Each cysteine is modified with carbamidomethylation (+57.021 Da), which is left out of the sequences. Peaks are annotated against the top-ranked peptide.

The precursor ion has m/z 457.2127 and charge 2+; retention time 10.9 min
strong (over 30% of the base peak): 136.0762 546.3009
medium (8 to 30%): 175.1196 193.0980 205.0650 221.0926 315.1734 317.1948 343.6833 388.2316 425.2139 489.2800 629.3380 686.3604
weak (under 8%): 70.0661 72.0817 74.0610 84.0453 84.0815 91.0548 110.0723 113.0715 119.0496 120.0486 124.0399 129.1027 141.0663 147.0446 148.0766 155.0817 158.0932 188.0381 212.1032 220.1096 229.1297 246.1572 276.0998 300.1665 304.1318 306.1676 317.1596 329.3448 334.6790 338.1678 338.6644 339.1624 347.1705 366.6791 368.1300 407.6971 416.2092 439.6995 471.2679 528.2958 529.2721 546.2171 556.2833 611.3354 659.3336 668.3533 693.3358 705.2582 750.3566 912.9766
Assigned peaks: 175.12 y1 +R, 246.16 y2 +A, 317.19 y3 +A, 388.23 y4 +A, 489.28 y5 +T, 546.30 y6 +G, 693.34 y7 +M[+15.9949], 347.17 y7 2+, 750.36 y8 +G, 221.09 b2 +YG, 368.13 b3 +M[+15.9949], 158.09 y1-NH3, 229.13 y2-NH3, 300.17 y3-NH3, 471.27 y5-H2O, 528.30 y6-H2O, 529.27 y6-NH3, 629.34 y7-CH4SO, 315.17 y7-CH4SO 2+, 338.17 y7-H2O 2+, 686.36 y8-CH4SO, 366.68 y8-H2O 2+, 304.13 b3-CH4SO, 193.10 a2, 425.21 precursor-CH4SO 2+, 205.07 int. GM[+15.9949], 74.06 T immonium, 136.08 Y immonium
Putative IDs: {"YGM[+15.9949]GTAAAR": "very strong"}
PTMs: oxidation on M3
Chemical formula: C37H60N12O13S
Precursor mass error: -1.6 ppm
Explained intensity: 77%
From protein: Pyruvate dehydrogenase E1 component subunit alpha (FUG_LOCUS407464, A0A2H3HTB8)
Location: 244-252
Taxon: Gibberella zeae

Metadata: The material is from Fusarium graminearum. Sample conditions: extract: stress granule-enriched fraction. The enzyme used for digestion was trypsin. Mass spectrometer: Q Exactive.